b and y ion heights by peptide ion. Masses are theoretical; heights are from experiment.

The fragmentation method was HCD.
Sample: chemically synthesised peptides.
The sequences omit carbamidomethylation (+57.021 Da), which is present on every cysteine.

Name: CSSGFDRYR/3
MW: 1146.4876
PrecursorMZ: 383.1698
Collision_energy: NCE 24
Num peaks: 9
175.119 6 y1+
247.645 14 y3++
248.070 5 b2+
305.159 3 y4++
338.182 3 y2+
378.693 8 y5++
407.204 43 y6++
450.720 100 y7++
494.236 88 y8++

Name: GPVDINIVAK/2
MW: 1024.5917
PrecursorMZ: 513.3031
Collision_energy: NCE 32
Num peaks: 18
147.113 9 y1+
155.081 100 b2+
218.150 18 y2+
254.150 12 b3+
317.218 20 y3+
369.177 13 b4+
430.302 7 y4+
436.266 1 y8++
482.261 2 b5+
484.792 18 y9++
544.345 18 y5+
596.304 2 b6+
657.429 22 y6+
709.388 2 b7+
772.456 74 y7+
808.456 1 b8+
871.525 39 y8+
968.578 1 y9+

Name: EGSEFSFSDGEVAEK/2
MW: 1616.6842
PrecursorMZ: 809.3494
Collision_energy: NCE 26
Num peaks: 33
147.113 9 y1+
187.071 5 b2+
274.103 14 b3+
276.155 10 y2+
347.193 30 y3+
403.146 19 b4+
446.261 17 y4+
491.230 1 y9++
534.746 1 y10++
550.214 10 b5+
575.304 3 y5+
608.280 5 y11++
632.325 22 y6+
637.246 6 b6+
672.801 1 y12++
716.317 2 y13++
744.828 1 y14++
747.352 21 y7+
784.315 3 b7+
834.384 71 y8+
871.347 1 b8+
981.452 55 y9+
986.374 2 b9+
1043.395 1 b10+
1068.484 100 y10+
1172.438 2 b11+
1215.553 43 y11+
1271.506 2 b12+
1342.543 1 b13+
1344.595 7 y12+
1431.627 2 y13+
1471.586 1 b14+
1488.649 1 y14+

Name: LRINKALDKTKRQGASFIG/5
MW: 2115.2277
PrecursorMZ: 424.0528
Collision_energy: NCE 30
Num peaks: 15
189.123 6 y2+
270.192 5 b2+
313.211 3 b5++
348.729 13 b6++
385.240 4 b10+++
436.574 4 y12+++
462.785 10 b8++
497.319 11 b4+
526.832 9 b9++
565.344 18 b15+++
594.355 100 b16+++
625.414 10 b5+
643.378 19 b17+++
696.452 5 b6+
924.562 8 b8+

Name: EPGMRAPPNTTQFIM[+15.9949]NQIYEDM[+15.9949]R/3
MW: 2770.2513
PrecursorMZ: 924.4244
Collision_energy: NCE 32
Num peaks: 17
175.119 19 y1+
322.154 73 y2+
437.181 38 y3+
566.224 42 y4+
640.806 15 b12++
642.303 23 b6+
714.340 31 b13++
729.287 100 y5+
842.371 68 y6+
844.400 23 b15++
950.451 17 b9+
1051.499 24 b10+
1084.473 52 y8+
1103.525 21 b19++
1152.547 35 b11+
1231.508 48 y9+
1280.605 52 b12+

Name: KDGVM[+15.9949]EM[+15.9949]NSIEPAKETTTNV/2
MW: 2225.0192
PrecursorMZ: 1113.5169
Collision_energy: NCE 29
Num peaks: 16
232.129 8 y2+
244.129 12 b2+
535.272 8 y5+
547.254 14 b5+
676.297 18 b6+
792.410 19 y7+
846.384 31 b15++
896.908 25 b16++
937.375 11 b8+
947.432 20 b17++
960.500 100 y9+
997.956 14 b18++
1054.977 51 b19++
1089.542 24 y10+
1137.491 24 b10+
1266.534 50 b11+

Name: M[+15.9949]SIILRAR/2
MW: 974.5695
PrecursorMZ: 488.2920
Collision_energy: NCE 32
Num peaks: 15
175.119 100 y1+
235.075 26 b2+
246.156 21 y2+
314.716 12 y5++
348.159 25 b3+
371.258 20 y6++
402.257 8 y3+
414.774 30 y7++
461.243 7 b4+
515.341 20 y4+
628.425 38 y5+
730.428 8 b6+
741.509 13 y6+
801.465 5 b7+
828.541 7 y7+